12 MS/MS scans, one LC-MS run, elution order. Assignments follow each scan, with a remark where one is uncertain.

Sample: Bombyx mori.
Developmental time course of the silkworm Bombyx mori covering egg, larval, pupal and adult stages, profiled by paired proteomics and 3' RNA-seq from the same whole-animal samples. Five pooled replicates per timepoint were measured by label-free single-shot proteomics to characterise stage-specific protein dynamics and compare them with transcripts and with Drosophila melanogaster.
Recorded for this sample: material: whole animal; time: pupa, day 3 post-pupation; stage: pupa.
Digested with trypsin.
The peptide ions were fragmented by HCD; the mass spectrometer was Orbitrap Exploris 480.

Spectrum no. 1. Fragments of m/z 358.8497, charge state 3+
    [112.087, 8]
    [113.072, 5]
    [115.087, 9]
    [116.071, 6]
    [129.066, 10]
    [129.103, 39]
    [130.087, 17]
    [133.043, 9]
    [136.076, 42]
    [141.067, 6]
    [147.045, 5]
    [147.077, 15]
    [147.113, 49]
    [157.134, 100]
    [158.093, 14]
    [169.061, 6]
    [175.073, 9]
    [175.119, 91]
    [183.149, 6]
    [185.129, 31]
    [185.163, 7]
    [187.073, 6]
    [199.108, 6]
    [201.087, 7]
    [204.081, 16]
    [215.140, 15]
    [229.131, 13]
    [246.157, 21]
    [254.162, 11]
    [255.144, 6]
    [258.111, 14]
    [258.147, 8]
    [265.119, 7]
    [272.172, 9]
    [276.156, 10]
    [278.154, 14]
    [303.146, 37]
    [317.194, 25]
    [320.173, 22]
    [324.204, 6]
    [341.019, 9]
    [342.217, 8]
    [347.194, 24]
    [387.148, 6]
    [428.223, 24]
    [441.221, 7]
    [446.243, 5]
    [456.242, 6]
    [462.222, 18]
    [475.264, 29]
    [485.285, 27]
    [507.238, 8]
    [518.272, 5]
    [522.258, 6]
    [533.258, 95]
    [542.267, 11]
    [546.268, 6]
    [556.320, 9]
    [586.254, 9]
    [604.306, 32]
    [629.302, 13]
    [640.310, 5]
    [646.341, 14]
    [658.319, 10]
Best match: YRPET[Dehydrated]EAAR
Conf.: likely
Runners-up: YRPETE[Dehydrated]AAR - unlikely
From protein: 60S ribosomal protein L7a (RpL7A, Q5UAT3); Position in protein: 104-112
Annotated peaks (first sequence):
mz,ion
175.119,y1
136.076,immonium Y
303.146,b2-NH3
317.194,y3
428.223,y4-H2O
320.173,b2
246.157,y2
158.093,y1-NH3
229.131,y2-NH3
629.302,b5
658.319,y6
112.087,immonium R-NH3
456.242,y8^2+
546.268,b4
518.272,a4
640.310,y6-H2O

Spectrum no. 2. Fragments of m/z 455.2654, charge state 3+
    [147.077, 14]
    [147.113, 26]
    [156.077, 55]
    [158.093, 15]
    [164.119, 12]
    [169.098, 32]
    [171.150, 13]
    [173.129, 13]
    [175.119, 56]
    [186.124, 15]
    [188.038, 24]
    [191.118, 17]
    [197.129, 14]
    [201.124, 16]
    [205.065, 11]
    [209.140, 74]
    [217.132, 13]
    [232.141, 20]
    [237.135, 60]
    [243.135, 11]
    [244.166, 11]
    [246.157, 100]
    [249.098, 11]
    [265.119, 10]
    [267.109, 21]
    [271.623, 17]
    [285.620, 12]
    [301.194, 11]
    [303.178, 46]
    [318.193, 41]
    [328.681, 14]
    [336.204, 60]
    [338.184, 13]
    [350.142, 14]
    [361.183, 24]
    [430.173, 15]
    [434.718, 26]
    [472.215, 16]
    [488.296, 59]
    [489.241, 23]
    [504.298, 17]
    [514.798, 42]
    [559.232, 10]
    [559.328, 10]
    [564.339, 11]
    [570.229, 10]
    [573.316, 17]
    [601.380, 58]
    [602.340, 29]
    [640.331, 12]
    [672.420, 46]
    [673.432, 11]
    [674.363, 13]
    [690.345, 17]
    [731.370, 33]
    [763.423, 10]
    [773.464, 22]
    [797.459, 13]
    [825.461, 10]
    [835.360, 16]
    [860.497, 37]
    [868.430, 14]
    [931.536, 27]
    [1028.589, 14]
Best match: HVVPASTALK[Carbamidomethyl]AGR
Conf.: probable
Mass error: +0.9 ppm; Matched intensity: 51%
Annotated peaks:
mz,ion
209.140,a2
237.135,b2
336.204,b3
488.296,y4
601.380,y5
175.119,y1
672.420,y6
303.178,y3
514.798,y10^2+
318.193,b3-H2O
860.497,y8
169.098,internal PA
931.536,y9
773.464,y7
232.141,y2
504.298,b5
573.316,b6-H2O
158.093,y1-NH3
1028.589,y10
197.129,internal VP
217.132,b4^2+
674.363,b7-H2O
301.194,y5^2+

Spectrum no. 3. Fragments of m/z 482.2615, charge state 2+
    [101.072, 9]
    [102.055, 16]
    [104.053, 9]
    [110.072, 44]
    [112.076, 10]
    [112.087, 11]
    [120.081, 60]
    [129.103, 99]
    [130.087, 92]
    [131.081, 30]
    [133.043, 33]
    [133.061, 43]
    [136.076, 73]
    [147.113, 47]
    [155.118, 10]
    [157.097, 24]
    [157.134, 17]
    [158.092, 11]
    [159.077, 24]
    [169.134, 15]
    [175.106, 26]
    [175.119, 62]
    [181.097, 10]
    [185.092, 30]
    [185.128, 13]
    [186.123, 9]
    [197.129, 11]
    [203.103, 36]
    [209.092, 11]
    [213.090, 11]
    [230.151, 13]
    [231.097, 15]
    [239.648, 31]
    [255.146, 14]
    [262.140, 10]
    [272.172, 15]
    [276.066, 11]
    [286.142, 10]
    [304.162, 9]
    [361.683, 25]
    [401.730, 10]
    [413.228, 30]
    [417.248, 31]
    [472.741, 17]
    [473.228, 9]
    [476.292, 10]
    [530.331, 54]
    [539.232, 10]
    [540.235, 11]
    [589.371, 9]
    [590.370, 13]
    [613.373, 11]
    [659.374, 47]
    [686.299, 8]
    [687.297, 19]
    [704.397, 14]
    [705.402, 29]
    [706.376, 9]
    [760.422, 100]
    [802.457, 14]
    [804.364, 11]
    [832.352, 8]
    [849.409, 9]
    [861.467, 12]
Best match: TTTEILER as its M+1 isotope
Conf.: confident
Matched intensity: 29%
Annotated peaks:
mz,ion
760.422,y6
175.119,y1
530.331,y4
659.374,y5
203.103,b2
417.248,y3
185.092,b2-H2O
175.106,a2
102.055,immonium E
861.467,y7
158.092,y1-NH3
112.087,immonium R-NH3
286.142,b3-H2O
304.162,y2

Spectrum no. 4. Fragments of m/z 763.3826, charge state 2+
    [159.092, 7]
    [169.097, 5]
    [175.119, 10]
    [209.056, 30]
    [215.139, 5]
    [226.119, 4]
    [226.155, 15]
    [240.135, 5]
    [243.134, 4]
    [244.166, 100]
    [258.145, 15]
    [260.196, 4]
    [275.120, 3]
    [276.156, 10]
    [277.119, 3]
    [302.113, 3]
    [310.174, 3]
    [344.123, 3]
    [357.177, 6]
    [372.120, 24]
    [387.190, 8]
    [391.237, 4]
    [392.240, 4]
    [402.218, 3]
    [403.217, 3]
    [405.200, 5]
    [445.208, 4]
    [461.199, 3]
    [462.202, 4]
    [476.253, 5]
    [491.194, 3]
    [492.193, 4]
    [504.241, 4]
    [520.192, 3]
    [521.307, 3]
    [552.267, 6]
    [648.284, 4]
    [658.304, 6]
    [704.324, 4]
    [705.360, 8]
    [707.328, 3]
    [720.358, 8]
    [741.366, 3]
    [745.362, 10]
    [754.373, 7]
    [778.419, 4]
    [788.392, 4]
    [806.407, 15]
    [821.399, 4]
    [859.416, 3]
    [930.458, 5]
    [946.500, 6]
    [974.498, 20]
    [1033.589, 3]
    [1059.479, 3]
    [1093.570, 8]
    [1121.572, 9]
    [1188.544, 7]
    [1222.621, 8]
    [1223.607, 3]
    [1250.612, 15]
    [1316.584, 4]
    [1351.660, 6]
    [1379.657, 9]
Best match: [Acetyl]-RTYIETPAFEEK
Conf.: possible
Annotated peaks:
mz,ion
974.498,b8
806.407,b6
258.145,y2-H2O
1250.612,b10
276.156,y2
1379.657,b11
1121.572,b9
387.190,y3-H2O
720.358,y6
1222.621,a10
705.360,b5
1093.570,a9
754.373,prec-H2O^2+
946.500,a8
1351.660,a11
552.267,y4
405.200,y3
788.392,b6-H2O
445.208,internal PAFE

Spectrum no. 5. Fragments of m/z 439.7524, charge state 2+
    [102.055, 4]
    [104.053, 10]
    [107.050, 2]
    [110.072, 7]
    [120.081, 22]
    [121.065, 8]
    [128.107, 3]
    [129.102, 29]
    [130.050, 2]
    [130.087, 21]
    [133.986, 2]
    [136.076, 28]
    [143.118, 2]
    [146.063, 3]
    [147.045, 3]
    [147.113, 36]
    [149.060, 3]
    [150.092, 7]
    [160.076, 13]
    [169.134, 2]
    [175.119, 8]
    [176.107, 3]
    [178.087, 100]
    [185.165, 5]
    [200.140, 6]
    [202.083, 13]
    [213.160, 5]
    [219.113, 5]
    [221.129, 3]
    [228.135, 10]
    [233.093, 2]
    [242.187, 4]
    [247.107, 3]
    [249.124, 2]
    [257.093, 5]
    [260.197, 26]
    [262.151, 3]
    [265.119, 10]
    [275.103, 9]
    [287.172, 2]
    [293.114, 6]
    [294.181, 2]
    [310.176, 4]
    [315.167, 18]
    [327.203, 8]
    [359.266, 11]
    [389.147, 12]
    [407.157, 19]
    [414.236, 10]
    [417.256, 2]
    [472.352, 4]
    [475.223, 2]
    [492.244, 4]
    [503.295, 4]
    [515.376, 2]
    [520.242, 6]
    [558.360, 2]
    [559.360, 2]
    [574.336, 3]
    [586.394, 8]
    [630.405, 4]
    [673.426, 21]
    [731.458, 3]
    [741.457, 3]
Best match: [Acetyl]-YSNIVLK
Conf.: probable
Mass error: -0.8 ppm; Matched intensity: 73%
Annotated peaks:
mz,ion
178.087,a1
147.113,y1
129.102,y1-H2O
136.076,immonium Y
260.197,y2
130.087,y1-NH3
673.426,y6
407.157,b3
315.167,internal SNI
202.083,internal SN
389.147,b3-H2O
359.266,y3
228.135,internal NI
414.236,internal SNIV
265.119,a2
275.103,b2-H2O
327.203,internal NIV
586.394,y5
200.140,internal NI-CO
293.114,b2
520.242,b4
185.165,internal IV-CO
213.160,internal IV
492.244,a4
472.352,y4
242.187,y2-H2O

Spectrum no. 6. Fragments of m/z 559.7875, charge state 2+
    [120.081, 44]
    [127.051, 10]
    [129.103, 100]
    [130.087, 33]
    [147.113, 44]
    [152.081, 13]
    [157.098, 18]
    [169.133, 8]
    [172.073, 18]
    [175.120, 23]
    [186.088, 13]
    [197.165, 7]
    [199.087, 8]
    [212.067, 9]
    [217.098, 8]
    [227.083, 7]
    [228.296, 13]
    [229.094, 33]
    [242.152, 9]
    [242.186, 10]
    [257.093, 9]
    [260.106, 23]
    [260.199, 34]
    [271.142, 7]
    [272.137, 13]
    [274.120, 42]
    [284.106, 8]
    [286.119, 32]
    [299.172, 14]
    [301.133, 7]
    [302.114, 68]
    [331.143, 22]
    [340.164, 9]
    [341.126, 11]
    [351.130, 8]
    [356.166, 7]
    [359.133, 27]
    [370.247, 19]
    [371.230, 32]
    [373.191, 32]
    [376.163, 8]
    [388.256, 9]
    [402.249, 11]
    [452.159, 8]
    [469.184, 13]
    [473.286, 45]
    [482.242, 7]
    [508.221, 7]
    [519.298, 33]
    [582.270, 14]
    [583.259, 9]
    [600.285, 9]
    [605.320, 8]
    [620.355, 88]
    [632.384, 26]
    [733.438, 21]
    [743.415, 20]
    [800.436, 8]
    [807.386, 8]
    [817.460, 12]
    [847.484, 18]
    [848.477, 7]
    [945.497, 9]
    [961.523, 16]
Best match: GN[Ammonia-loss]FGQLMQLK
Conf.: unlikely
Runners-up: GNFGQ[Ammonia-loss]LMQLK - unlikely
Annotated peaks (first sequence):
mz,ion
129.103,y1-H2O
302.114,b3
120.081,immonium F
147.113,y1
274.120,a3
260.199,y2
519.298,y4
130.087,y1-NH3
373.191,internal QLM
371.230,y3-NH3
359.133,b4
632.384,y5
331.143,a4
743.415,y6-NH3
370.247,y3-H2O
299.172,internal GQL
582.270,b6-H2O
469.184,b5-H2O
817.460,y7
341.126,b4-H2O
242.186,y2-H2O
127.051,a2
388.256,y3
600.285,b6
583.259,b6-NH3
800.436,y7-NH3
284.106,b3-H2O

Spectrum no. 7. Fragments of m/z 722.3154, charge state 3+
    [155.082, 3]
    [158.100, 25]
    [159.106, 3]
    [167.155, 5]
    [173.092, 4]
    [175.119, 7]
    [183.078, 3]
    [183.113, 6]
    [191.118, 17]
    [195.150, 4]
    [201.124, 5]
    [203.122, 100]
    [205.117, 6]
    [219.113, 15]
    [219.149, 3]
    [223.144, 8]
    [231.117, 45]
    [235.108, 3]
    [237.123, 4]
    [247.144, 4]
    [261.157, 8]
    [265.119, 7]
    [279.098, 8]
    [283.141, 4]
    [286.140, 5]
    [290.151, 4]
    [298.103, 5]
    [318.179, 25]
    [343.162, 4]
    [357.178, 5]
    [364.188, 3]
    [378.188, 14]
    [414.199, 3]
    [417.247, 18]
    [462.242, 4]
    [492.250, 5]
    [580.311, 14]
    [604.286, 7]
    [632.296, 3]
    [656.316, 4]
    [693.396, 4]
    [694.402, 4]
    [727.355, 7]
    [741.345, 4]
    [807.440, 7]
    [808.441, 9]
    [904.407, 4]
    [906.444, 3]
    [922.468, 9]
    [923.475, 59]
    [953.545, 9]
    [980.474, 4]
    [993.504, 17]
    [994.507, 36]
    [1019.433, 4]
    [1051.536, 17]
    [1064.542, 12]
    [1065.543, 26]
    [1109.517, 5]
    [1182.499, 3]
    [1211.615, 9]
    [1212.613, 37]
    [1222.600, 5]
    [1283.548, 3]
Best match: EADFLSAM[Oxidation]TYDYHGGWER as its M+1 isotope
Conf.: probable
Matched intensity: 6%; From protein: Chitinase-related protein 1 (BmChiR1, Q9BLI6); Position in protein: 818-835
Annotated peaks:
mz,ion
604.286,y5
175.119,y1
298.103,b3-H2O
741.345,y6
904.407,y7
1019.433,y8
173.092,a2
1182.499,y9
183.078,b2-H2O
1283.548,y10

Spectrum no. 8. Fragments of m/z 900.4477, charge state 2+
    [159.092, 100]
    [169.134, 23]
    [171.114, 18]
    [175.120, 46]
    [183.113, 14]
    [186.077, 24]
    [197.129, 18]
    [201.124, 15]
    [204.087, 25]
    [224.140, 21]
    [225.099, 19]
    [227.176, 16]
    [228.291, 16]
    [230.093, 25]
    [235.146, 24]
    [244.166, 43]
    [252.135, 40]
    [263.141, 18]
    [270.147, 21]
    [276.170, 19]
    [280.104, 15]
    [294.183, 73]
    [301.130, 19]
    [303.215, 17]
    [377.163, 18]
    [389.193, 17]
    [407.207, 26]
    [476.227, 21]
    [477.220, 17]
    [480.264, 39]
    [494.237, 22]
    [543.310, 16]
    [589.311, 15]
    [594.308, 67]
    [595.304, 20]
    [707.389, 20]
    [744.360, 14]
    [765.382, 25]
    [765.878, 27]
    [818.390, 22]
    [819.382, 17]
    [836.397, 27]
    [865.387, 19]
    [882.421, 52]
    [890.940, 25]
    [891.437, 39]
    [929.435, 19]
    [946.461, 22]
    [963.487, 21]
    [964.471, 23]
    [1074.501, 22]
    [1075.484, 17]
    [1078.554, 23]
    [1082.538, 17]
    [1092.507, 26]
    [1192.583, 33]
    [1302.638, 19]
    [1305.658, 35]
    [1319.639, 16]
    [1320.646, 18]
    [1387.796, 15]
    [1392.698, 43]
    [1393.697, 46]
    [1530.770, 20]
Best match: [Carbamyl]-LNHSLNDQQINWFK
Conf.: likely
Annotated peaks:
mz,ion
159.092,immonium W
294.183,y2
594.308,y4
1393.697,y11 13C
1392.698,y11
891.437,prec-H2O^2+
480.264,y3
1305.658,y10
1192.583,y9
765.878,y12^2+ 13C
765.382,y12^2+
1078.554,y8
818.390,b13-H2O^2+
707.389,y5
276.170,y2-H2O
1302.638,b11-H2O
1320.646,b11
477.220,b4-H2O
819.382,b7-H2O
1075.484,b9-H2O

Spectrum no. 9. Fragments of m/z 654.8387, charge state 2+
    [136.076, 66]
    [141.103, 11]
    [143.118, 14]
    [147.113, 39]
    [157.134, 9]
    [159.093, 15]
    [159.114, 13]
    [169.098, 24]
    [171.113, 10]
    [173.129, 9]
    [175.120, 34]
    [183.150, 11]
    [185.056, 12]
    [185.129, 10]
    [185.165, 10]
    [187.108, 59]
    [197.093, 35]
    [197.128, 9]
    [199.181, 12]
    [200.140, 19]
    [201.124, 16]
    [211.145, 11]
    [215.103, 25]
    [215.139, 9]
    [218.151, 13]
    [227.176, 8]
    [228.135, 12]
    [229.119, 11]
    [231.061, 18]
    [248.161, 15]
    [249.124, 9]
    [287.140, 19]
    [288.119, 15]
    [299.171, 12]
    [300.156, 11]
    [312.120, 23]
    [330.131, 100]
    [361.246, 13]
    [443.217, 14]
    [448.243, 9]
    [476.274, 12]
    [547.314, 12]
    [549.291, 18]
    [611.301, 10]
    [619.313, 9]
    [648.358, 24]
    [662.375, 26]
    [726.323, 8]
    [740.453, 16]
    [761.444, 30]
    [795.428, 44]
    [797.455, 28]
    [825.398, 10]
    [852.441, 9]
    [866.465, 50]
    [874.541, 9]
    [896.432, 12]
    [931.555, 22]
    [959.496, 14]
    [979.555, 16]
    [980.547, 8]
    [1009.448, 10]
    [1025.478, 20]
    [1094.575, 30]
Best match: [Acetyl]-TADLAFTADLTK
Conf.: probable
Mass error: +1.5 ppm; Matched intensity: 50%; From protein: Sarcosine dehydrogenase, mitochondrial (A0A8R2AUL4); Position in protein: 561-572
Annotated peaks:
mz,ion
330.131,b3
187.108,a2
866.465,y8
795.428,y7
147.113,y1
197.093,b2-H2O
1094.575,y10
215.103,b2
648.358,y6
312.120,b3-H2O
201.124,internal DL-CO
979.555,y9
248.161,y2
288.119,internal TAD
443.217,b4
361.246,y3
476.274,y4
547.314,y5
229.119,internal DL
300.156,internal ADL
185.129,internal LA
215.139,internal LT
157.134,internal LA-CO
197.128,internal LT-H2O
249.124,internal FT

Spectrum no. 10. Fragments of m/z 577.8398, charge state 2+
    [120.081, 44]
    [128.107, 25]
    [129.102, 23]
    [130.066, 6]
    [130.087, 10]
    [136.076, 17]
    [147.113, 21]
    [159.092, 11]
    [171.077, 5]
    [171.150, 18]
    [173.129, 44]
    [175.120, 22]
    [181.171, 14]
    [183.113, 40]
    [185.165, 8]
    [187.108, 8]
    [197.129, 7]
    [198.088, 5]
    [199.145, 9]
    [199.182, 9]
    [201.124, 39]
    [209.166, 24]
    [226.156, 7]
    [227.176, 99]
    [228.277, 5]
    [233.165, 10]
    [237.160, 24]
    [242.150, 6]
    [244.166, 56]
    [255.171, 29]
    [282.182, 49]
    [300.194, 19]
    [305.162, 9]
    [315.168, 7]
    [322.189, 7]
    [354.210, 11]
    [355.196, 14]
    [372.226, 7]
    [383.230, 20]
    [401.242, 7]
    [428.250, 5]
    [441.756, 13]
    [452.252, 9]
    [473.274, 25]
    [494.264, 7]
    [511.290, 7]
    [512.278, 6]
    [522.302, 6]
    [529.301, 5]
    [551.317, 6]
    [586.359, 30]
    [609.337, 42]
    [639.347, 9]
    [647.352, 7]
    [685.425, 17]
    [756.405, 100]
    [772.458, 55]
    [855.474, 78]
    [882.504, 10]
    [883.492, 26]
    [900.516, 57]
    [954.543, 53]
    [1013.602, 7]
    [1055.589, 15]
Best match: [Acetyl]-VLQSVLTQPK
Conf.: probable
Mass error: -4.9 ppm; Matched intensity: 47%; From protein: glutathione transferase (692631, Q7Z1E3); Position in protein: 182-191
Annotated peaks:
mz,ion
227.176,a2
900.516,y8
244.166,y2
772.458,y7
282.182,internal SVL-H2O
586.359,y5
255.171,b2
883.492,y8-NH3
473.274,y4
237.160,b2-H2O
129.102,y1-H2O
147.113,y1
383.230,b3
300.194,internal SVL
685.425,y6
355.196,y3-NH3
441.756,y8-H2O^2+
882.504,y8-H2O
130.087,y1-NH3
452.252,b4-H2O
315.168,internal QSV
226.156,y2-H2O
372.226,y3
401.242,internal SVLT
1013.602,y9
551.317,b5-H2O
428.250,internal LQSV

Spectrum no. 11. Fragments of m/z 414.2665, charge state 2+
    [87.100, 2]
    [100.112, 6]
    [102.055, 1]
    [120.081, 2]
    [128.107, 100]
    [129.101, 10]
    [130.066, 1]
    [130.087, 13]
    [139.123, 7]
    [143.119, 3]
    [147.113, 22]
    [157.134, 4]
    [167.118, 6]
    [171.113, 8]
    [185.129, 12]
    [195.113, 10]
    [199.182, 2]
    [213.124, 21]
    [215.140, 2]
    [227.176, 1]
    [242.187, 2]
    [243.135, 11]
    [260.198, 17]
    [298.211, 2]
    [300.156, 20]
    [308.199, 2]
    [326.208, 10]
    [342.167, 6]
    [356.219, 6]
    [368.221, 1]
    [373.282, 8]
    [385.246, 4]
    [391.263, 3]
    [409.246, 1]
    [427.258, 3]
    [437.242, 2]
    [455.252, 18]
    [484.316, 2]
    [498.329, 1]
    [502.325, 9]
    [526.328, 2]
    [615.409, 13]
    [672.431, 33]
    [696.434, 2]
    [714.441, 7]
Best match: [Acetyl]-IGLEIIK
Conf.: likely
Annotated peaks:
mz,ion
128.107,a1
672.431,y6
147.113,y1
213.124,b2
300.156,internal GLE
455.252,b4
260.198,y2
615.409,y5
130.087,y1-NH3
185.129,a2
243.135,internal LE
129.101,y1-H2O
195.113,b2-H2O
326.208,b3
502.325,y4
171.113,internal GL
373.282,y3
356.219,internal LEI
427.258,a4
143.119,internal GL-CO
298.211,a3
199.182,internal II-CO
215.140,internal LE-CO
484.316,y4-H2O
437.242,b4-H2O
242.187,y2-H2O
308.199,b3-H2O
102.055,immonium E
227.176,internal II

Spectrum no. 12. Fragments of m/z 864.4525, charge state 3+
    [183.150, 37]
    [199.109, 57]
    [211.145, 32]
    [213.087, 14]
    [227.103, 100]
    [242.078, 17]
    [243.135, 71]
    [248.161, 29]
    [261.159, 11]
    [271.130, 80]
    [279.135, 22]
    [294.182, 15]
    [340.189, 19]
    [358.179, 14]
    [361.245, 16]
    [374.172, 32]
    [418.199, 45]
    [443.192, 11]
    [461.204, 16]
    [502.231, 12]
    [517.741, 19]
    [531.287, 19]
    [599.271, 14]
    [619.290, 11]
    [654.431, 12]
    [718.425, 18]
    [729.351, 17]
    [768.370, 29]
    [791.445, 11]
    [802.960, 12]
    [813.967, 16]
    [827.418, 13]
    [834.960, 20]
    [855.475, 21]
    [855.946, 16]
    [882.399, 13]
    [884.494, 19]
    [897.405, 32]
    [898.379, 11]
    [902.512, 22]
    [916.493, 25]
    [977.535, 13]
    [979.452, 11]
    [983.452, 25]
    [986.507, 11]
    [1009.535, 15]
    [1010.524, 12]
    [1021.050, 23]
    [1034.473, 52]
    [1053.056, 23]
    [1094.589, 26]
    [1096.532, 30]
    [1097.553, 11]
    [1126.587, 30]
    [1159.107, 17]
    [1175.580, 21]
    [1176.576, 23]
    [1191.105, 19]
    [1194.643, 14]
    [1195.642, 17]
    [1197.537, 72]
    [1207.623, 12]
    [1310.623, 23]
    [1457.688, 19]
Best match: IPEFSWYSPIK[Carbamidomethyl]TGYYPLMLTK
Conf.: unlikely
Runners-up: IPEFSWYSPIKTGYYPLM[Carbamidomethyl]LTK - unlikely
Annotated peaks (first sequence):
mz,ion
183.150,a2
211.145,b2
1126.587,y18^2+
248.161,y2
916.493,y15^2+
1053.056,y17^2+
834.960,y14^2+
340.189,b3
1191.105,y19^2+
361.245,y3
1009.535,y16^2+
294.182,y5-H2O^2+
791.445,y13^2+